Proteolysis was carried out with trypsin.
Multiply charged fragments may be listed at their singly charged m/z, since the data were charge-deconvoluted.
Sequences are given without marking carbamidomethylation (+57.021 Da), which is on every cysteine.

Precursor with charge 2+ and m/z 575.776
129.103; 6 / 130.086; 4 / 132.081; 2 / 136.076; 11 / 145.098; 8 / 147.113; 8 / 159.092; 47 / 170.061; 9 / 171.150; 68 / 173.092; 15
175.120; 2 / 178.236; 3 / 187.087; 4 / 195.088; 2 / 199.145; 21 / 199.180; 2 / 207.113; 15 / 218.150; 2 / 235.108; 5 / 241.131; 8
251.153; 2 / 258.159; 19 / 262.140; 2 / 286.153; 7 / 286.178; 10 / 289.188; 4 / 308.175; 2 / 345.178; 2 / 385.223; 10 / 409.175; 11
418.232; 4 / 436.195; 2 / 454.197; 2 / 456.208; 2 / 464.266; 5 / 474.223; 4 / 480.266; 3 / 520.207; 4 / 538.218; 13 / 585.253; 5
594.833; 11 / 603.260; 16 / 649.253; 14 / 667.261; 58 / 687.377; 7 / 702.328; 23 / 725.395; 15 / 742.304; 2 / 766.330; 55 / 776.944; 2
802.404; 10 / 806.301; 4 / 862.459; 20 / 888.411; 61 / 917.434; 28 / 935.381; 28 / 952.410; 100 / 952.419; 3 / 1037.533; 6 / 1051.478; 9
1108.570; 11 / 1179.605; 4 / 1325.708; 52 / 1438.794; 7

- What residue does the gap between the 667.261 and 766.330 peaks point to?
  The match is valine (V): gap 99.069, residue mass 99.068.

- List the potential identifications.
  * VVWVEEM(ox)DK: 99%

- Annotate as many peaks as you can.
  147.113 = y1; 262.140 = y2; 409.175 = y3; 538.218 = y4; 667.261 = y5; 766.330 = y6; 952.410 = y7; 1051.478 = y8; 199.145 = b2; 385.223 = b3; 129.103 = y1-H2O; 130.086 = y1-NH3; 345.178 = y3-CH4SO; 474.223 = y4-CH4SO; 520.207 = y4-H2O; 603.260 = y5-CH4SO; 649.253 = y5-H2O; 702.328 = y6-CH4SO; 888.411 = y7-CH4SO; 935.381 = y7-NH3; 171.150 = a2; 258.159 = internal VW-CO; 286.153 = internal VW; 159.092 = imm W

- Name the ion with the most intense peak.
  m/z 952.410 represents y7, namely the last 7 residues (WVEEMDK), charge 1+.

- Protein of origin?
  RNA helicase (LOC118262446, A0A9R0EEX5, Spodoptera frugiperda), residues 491 to 499; number of other genes with the same peptide: 2.

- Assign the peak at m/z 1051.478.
  That's y8 at m/z 1051.478, in other words the last 8 residues (VWVEEMDK), charge 1+.

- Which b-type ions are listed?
  b2 and b3.